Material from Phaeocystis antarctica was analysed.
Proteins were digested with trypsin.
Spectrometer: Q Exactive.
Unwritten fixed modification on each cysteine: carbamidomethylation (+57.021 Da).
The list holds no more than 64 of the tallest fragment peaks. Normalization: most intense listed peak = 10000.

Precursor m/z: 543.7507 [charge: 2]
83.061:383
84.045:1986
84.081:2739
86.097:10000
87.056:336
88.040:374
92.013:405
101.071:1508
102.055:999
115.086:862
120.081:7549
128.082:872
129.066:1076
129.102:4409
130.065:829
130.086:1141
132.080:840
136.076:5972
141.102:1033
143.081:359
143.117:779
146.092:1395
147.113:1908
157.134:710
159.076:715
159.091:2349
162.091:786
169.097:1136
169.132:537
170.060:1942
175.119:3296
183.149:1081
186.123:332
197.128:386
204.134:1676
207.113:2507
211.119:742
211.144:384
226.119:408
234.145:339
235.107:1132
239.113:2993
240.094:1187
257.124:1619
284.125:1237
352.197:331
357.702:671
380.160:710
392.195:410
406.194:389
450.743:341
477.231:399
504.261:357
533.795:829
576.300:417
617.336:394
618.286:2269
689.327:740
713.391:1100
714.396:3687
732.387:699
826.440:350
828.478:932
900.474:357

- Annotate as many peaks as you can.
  [(120.081, "imm(F)"), (136.076, "imm(Y)"), (129.102, "y1-H2O"), (84.081, "imm(K-NH3)"), (207.113, "a2"), (618.286, "y6"), (84.045, "imm(E-H2O)"), (147.113, "y1"), (204.134, "y2"), (284.125, "PEG internal"), (130.086, "y1-NH3"), (235.107, "b2"), (102.055, "imm(E)"), (689.327, "y7"), (380.160, "b3-H2O"), (392.195, "y4"), (186.123, "y2-H2O")]

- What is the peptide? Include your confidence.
  FSYAPEGMGK (confident)

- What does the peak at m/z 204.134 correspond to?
  The peak at m/z 204.134 belongs to y2, i.e. the last 2 residues (GK), charge 1+.

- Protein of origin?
  Uncharacterized protein (PANT1444_LOCUS16508, A0A7S0F3K9), residues 69 to 78 (shared; other genes: 1).